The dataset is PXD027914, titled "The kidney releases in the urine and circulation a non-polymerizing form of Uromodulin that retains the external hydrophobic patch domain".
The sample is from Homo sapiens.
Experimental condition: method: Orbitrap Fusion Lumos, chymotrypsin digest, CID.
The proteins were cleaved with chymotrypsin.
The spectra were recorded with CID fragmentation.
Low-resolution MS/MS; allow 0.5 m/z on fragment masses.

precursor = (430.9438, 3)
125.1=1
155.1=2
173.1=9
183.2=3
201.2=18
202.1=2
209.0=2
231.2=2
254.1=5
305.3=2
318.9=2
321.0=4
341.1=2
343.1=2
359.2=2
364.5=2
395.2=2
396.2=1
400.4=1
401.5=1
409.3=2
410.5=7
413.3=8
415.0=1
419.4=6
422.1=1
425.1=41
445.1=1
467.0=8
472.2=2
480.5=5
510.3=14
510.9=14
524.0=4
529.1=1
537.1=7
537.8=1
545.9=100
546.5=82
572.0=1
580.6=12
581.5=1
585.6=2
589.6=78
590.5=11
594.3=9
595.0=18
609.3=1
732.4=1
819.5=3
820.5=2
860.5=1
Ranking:
#1 LSASLPIHIKVL, probability 0.99
Modifications: none; Theoretical neutral mass: 1289.8071 Da; Precursor error: +1.9 ppm; Matched intensity: 55%; Bond coverage: 3 of 11; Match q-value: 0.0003; Species: Homo sapiens; Specificity: one end was not made by the enzyme; Order taken from the database: S4-L12
Peak assignments: {"y9^2": 510.3, "y10^2 +A": 545.9, "y11^2 +S": 589.6, "b2 +LS": 201.2, "b2-H2O": 183.2, "b3-H2O": 254.1, "a2": 173.1, "b11^2 or y11-H2O^2": 580.6, "p-H2O^3": 425.1}